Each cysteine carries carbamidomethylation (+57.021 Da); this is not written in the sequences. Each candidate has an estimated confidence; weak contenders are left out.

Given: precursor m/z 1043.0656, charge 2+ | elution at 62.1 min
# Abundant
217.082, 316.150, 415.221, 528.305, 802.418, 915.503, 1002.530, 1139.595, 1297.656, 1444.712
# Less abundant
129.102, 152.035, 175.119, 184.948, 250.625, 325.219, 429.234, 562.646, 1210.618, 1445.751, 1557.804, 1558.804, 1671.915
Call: SEVVILFSAHSLPMSVVNR
Posterior probability: 99%
Mods: none | Matched intensity: 87% | Bonds covered: 12 of 18 | Protein match: Ferrochelatase, mitochondrial (FECH, P22830) | Species: Homo sapiens | Precursor neutral mass: 2084.117 Da | Order not shown by the fragments: S1-E2, P13-N18
Ion assignments:
* 175.119 = y1
* 802.418 = y7
* 915.503 = y8
* 1002.530 = y9
* 1139.595 = y10
* 1210.618 = y11
* 1297.656 = y12
* 1444.712 = y13
* 1557.804 = y14
* 217.082 = b2
* 316.150 = b3
* 415.221 = b4
* 528.305 = b5
* 1558.804 = y14 isotope

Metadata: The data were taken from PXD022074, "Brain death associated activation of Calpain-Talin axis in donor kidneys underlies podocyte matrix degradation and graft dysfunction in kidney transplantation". The sample comes from Homo sapiens. Peptides were generated by digestion with trypsin. Instrument = Q Exactive HF.